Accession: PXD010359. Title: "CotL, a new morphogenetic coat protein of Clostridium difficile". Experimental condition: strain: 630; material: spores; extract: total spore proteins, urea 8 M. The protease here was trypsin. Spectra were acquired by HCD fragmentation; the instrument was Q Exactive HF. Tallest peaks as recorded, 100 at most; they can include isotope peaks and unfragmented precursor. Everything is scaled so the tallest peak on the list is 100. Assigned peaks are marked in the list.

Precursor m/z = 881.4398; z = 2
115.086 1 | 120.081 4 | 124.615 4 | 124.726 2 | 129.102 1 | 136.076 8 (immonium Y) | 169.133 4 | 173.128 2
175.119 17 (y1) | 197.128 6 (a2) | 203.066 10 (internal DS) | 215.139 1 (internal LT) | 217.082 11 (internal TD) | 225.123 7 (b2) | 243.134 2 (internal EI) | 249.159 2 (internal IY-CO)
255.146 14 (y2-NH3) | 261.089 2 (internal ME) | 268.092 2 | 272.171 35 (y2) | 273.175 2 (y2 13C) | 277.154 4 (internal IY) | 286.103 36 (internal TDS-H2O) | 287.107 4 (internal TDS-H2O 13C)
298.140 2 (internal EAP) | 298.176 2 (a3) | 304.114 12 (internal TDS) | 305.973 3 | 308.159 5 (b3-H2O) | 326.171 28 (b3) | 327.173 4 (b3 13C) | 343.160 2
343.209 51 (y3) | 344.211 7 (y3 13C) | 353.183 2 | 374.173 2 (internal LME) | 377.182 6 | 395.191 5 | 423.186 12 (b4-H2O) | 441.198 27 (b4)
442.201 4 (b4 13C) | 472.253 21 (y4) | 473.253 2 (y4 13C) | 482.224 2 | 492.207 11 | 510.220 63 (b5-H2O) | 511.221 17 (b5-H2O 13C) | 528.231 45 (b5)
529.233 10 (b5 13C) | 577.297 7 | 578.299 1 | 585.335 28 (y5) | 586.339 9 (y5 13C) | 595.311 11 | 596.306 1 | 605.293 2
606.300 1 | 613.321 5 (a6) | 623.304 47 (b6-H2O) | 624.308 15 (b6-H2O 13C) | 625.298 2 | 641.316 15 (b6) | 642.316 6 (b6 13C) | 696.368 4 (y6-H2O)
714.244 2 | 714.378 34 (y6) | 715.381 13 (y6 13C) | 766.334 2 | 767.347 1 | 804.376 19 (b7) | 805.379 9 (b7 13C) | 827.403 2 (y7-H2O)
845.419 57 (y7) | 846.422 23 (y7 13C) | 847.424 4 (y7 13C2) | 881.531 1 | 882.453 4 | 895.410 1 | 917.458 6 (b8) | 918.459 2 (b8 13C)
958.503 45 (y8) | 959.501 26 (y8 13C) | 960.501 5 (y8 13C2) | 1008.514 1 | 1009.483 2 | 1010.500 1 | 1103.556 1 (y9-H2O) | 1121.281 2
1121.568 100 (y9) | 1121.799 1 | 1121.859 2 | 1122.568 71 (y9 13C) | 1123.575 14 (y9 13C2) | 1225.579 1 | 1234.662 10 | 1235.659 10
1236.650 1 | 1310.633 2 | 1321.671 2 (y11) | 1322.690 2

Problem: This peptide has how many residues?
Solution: 15 amino acid residues.

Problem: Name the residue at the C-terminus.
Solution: Arginine (R)

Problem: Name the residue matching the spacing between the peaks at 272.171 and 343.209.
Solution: They sit 71.038 apart, and that matches alanine (A) (residue mass 71.037).

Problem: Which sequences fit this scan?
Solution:
- [Gln->pyro-Glu]-QLTDSIYLMEIEAPR | 99%

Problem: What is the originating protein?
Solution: Ferredoxin--NADP(+) reductase subunit alpha (CD630_15360, Q18C55), residues 10 to 24.

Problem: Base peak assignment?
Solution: Peak at m/z 1121.568, assigned y9: the last 9 residues (YLMEIEAPR), charge 1+.

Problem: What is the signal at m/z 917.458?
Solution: At m/z 917.458 the ion is b8, which denotes the first 8 residues (QLTDSIYL), charge 1+.